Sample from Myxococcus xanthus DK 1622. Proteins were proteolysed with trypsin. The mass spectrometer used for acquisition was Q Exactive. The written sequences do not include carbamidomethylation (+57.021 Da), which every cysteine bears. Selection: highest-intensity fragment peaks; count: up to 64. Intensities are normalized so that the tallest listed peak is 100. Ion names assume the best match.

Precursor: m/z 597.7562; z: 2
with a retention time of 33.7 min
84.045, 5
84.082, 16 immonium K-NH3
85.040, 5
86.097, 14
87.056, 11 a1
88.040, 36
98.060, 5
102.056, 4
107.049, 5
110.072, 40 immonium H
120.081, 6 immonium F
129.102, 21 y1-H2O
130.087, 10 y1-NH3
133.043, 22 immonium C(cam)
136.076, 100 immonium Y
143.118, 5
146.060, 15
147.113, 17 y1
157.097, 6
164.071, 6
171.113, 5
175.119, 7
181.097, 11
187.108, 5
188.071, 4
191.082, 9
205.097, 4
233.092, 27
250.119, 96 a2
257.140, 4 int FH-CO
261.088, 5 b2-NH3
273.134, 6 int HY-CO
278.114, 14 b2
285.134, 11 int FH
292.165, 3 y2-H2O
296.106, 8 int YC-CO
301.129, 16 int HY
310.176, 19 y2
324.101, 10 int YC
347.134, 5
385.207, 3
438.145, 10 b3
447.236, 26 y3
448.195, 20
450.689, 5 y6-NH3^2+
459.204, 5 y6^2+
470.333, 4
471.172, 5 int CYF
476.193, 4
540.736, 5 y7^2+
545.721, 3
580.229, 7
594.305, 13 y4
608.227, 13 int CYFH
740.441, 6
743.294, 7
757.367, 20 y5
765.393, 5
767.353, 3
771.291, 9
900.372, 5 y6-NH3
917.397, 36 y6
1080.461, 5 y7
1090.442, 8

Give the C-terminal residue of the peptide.
K, lysine.

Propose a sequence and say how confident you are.
NYCYFHYK - 0.99

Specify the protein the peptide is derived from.
Vegetative protein (MXAN_2083, Q1DAL1), residues 72 to 79.